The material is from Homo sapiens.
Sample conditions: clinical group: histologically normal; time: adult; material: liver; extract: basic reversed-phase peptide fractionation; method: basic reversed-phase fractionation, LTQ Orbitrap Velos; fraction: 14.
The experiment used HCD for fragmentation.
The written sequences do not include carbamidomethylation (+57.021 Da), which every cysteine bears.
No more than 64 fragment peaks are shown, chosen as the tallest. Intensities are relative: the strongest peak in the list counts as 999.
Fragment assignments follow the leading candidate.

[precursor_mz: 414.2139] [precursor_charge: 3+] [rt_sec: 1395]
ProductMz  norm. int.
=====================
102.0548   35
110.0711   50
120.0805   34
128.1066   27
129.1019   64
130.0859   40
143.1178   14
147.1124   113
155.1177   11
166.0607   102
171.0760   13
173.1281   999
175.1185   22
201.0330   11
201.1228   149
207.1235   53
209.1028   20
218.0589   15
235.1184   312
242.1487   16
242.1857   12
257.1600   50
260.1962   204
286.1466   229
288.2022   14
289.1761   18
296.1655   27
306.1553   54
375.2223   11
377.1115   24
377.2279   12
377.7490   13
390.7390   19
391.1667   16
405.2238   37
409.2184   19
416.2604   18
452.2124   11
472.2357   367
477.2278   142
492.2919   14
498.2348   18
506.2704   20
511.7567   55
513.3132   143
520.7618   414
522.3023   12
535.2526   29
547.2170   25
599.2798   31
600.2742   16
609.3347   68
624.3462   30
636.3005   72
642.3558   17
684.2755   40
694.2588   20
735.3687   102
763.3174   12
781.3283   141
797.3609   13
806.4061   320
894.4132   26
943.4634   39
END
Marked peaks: 147.1124: y1+ +K; 260.1962: y2+ +I; 375.2223: y3+ +D; 535.2526: y4+ +C; 636.3005: y5+ +T; 735.3687: y6+ +V; 806.4061: y7+ +A; 943.4634: y8+ +H; 472.2357: y8++; 520.7618: y9++ +P; 201.1228: b2+ +SL; 506.2704: b5+ +PHA; 129.1019: y1-H2O+; 130.0859: y1-NH3+; 242.1857: y2-H2O+; 511.7567: y9-H2O++; 173.1281: a2+; 207.1235: int(PH-CO); 209.1028: int(HA); 235.1184: int(PH); 306.1553: int(PHA); 377.1115: int(TCD); 405.2238: int(PHAV); 409.2184: int(HAVT); 110.0711: imm(H)
Assignment: SLPHAVTCDIK (0.99)
Molecular formula: C53H89N15O17S | Calculated mass: 1239.6282 Da | Precursor error: -6.7 ppm | Matched intensity: 71% | Bond coverage: 9 of 10 | Source protein: Cytochrome P450 2C9 (CYP2C9, P11712) | Protein positions: 365-375 | Residues the ladder does not order: S1-L2